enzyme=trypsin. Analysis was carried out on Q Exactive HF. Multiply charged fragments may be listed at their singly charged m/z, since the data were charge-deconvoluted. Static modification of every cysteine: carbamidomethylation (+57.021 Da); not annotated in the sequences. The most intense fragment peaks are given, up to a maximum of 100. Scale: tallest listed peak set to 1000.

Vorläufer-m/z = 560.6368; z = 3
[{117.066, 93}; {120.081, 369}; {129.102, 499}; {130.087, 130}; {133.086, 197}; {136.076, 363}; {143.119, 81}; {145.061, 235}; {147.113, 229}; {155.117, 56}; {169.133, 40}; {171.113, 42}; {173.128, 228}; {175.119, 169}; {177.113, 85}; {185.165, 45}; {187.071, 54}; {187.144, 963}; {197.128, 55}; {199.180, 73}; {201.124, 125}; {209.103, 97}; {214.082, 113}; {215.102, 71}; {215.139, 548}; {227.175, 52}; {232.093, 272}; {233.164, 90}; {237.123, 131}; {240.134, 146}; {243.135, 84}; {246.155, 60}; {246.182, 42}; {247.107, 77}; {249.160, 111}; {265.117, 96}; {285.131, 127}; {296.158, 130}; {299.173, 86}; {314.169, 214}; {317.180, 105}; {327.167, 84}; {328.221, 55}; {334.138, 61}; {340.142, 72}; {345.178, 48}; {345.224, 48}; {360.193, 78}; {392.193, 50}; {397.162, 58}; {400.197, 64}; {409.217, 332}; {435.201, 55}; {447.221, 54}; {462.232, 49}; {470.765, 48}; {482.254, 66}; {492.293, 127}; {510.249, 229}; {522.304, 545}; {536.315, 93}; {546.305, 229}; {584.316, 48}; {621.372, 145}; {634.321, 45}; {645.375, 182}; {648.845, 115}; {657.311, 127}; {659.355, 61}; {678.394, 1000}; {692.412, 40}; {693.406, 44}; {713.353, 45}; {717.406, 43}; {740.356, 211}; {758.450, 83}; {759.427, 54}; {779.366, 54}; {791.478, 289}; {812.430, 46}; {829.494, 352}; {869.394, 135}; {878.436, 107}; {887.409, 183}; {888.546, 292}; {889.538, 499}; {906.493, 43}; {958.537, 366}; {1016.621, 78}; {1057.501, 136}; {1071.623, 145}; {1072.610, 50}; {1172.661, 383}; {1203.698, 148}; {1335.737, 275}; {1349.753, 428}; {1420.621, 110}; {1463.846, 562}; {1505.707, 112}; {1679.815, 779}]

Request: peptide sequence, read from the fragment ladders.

Given a precursor m/z of 560.6368 and a charge of 3+, the neutral mass equals 1678.889 Da.

y ions in order from the C-terminus, measured from water plus a proton (19.018):
y1 147.113: +128.095 = K
y2 246.182: +99.069 = V
y4 546.305: +300.123 = a gap consistent with H + Y, or N + W
y5 645.375: +99.070 = V
y6 758.450: +113.075 = L/I
y7 829.494: +71.044 = A
y8 958.537: +129.043 = E
y9 1071.623: +113.086 = L/I
y10 1172.661: +101.038 = T
y11 1335.737: +163.076 = Y
The gap from the last y ion to the whole peptide (MH+) is 344.16, which corresponds to an open gap

b ions, from the N-terminus, starting at a proton (1.007):
b2 145.061: +144.054 = a gap consistent with G + S
b3 232.093: +87.032 = S
b4 345.178: +113.085 = L/I

Combined: [gap 144.054]SLYTLEALV[gap 300.123]VK. These steps give only the mass of each gap. Any L could be I.

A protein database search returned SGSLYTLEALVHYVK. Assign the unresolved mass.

SG weighs 144.053, for the gap of 144.054.
HY weighs 300.122, for the gap of 300.123.
Calculated mass 1678.893 Da; observed 1678.889 Da.

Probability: 99%
Assignments: 129.102: y1-H2O, 1172.661: y10, 958.537: y8, 136.076: Y immonium, 829.494: y7, 1335.737: y11, 232.093: b3, 145.061: b2, 546.305: y4, 147.113: y1, 645.375: y5, 1071.623: y9, 130.087: y1-NH3, 214.082: b3-H2O, 317.180: a4, 117.066: a2, 536.315: y9 2+, 327.167: b4-H2O, 758.450: y6, 400.197: internal VHY, 759.427: y13-H2O 2+, 470.765: y8-H2O 2+, 345.178: b4, 246.182: y2